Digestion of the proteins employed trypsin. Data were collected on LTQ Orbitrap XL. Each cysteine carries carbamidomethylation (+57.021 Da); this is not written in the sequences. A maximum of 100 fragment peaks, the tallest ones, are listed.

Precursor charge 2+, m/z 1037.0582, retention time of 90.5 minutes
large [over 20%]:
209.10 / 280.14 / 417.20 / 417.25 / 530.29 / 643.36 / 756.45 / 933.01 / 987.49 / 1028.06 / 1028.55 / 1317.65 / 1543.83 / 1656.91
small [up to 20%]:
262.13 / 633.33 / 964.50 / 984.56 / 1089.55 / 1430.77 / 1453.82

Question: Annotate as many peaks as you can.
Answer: b2 = 209.10, b3-H2O = 262.13, b3 = 280.14, b4 = 417.20, y4 = 417.25, b5 = 530.29, y6 = 633.33, b6 = 643.36, b7 = 756.45, y17^2 = 933.01, b9 = 984.56, prec-H2O^2 = 1028.06, prec-NH3^2 = 1028.55, y10 = 1089.55, y12 = 1317.65, y13 = 1430.77, y14 = 1543.83, y15 = 1656.91

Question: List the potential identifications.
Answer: HAAHILIEVNDKVTDAQAK [almost certain, 99%]